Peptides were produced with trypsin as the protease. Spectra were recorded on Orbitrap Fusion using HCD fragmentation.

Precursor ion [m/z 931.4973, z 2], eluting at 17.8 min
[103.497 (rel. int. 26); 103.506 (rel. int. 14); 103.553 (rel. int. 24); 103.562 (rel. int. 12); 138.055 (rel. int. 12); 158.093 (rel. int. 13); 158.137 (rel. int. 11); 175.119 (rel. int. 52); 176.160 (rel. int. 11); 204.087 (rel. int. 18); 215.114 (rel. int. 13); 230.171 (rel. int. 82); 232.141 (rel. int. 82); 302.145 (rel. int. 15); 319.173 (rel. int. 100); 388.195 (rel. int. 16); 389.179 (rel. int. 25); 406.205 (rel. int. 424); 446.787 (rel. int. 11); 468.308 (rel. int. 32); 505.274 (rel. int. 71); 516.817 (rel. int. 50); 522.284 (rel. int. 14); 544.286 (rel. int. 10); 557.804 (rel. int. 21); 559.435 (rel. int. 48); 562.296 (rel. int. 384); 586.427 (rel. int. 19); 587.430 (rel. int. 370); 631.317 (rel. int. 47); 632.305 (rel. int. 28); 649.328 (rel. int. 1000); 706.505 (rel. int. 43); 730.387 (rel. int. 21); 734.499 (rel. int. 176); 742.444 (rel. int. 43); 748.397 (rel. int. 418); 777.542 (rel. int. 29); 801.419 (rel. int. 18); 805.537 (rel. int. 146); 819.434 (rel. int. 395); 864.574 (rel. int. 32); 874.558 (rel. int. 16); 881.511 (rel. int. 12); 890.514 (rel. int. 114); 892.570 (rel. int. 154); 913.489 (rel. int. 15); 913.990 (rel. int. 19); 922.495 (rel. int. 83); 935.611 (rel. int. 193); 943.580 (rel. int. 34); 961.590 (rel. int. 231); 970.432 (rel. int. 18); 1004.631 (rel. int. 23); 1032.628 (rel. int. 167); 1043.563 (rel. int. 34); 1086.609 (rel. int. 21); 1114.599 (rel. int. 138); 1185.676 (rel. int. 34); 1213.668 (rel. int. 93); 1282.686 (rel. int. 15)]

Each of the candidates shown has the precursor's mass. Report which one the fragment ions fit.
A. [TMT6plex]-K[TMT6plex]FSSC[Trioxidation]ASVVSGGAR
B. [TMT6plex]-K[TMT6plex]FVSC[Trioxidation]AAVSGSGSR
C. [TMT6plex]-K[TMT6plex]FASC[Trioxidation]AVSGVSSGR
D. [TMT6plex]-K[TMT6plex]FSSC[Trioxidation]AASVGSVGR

Candidate C: [TMT6plex]-K[TMT6plex]FASC[Trioxidation]AVSGVSSGR. Match counts for b and y ions: 3 for A, 7 for B, 17 for C and 4 for D.

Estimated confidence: good
Marked peaks: y1-NH3 158.093, y1 175.119, y2-NH3 215.114, intact tag 230.171, y2 232.141, y3-NH3 302.145, y3 319.173, y4-H2O 388.195, y4-NH3 389.179, y4 406.205, y5 505.274, y6-H2O 544.286, a1 559.435, y6 562.296, b1 587.430, y7-H2O 631.317, y7-NH3 632.305, y7 649.328, a2 706.505, y8-H2O 730.387, b2 734.499, y8 748.397, a3 777.542, y9-H2O 801.419, b3 805.537, y9 819.434, a4 864.574, b4-H2O 874.558, b4 892.570, precursor-H2O(2+) 922.495, y10 970.432, b5 1043.563, a6 1086.609, b6 1114.599, a7 1185.676, b7 1213.668, b8-H2O 1282.686